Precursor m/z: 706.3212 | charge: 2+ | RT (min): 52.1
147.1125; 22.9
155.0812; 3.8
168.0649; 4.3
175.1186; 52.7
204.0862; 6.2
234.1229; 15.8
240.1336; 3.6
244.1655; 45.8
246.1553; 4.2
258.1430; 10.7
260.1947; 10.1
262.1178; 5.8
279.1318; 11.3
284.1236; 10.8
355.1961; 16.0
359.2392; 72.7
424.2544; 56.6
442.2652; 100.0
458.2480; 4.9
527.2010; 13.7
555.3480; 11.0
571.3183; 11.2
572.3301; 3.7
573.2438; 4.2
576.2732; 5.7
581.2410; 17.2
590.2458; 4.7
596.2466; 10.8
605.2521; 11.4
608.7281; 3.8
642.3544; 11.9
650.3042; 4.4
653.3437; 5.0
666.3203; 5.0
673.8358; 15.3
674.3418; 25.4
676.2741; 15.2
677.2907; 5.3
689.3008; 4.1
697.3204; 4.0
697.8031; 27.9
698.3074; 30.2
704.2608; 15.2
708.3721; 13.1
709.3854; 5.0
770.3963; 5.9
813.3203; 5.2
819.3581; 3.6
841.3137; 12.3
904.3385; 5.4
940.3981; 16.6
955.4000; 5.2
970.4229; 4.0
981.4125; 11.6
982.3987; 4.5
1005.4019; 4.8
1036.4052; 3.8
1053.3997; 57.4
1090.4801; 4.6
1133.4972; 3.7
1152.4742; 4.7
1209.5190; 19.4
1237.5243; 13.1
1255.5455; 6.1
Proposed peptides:
  NFYQEHPDLAR and a sodium ion in place of a proton (+21.982 Da), position not fixed by the fragments (90%)
Source protein: Probable ATP-dependent RNA helicase DDX5 (Ddx5, A0A8I6G4Y3)
Location: 59-69
Measured neutral mass: 1410.628 Da
Peak assignments: 175.12: y1 | 234.12: a2 | 246.16: y2 | 262.12: b2 | 359.24: y3 | 527.20: b8²⁺ | 571.32: y5 | 697.32: prec-H2O²⁺ | 697.80: prec-NH3²⁺ | 698.31: prec-NH3²⁺ isotope | 704.26: b5 | 708.37: y6 | 841.31: b6 | 1053.40: b8 | 1133.50: y9-NH3 | 1209.52: a10 | 1237.52: b10

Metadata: This one is from Rattus norvegicus. Conditions of this sample: material: beta cell line (insulinoma cells); extract: anti-FLAG co-immunoprecipitate, on-bead tryptic digest. The digesting enzyme was trypsin. Note that the data were acquired on Q Exactive with HCD fragmentation.